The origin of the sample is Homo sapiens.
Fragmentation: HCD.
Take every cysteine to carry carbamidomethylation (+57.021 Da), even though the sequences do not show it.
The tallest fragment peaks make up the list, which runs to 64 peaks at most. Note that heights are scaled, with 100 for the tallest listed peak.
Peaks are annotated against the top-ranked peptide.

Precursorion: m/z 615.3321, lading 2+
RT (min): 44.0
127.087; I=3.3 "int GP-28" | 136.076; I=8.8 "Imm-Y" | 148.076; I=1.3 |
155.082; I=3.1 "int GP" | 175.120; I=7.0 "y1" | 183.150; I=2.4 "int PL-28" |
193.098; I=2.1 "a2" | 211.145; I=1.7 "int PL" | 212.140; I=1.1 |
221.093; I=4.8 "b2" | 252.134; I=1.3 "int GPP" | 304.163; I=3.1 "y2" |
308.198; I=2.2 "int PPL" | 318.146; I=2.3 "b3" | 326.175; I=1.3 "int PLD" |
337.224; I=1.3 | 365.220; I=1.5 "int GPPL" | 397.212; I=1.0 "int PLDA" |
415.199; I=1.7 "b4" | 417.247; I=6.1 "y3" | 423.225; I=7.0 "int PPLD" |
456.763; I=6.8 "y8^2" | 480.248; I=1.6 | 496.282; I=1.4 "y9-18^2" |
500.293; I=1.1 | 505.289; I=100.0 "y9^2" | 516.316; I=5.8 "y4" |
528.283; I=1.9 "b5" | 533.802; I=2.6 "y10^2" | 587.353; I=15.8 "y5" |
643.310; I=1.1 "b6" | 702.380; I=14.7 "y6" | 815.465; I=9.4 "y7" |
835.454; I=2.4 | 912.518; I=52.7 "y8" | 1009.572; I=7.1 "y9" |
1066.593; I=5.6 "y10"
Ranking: {"YGPPLDAVLER": 0.99}
PTMs: none | Molecular formula: C56H88N14O17 | Monoisotopic mass: 1228.6452 Da | Precursor mass error: +3.6 ppm | Explained intensity: 97% | Backbone bonds with an ion: 10 of 10 | Protein's organism: Homo sapiens | Stretches of unproven order: none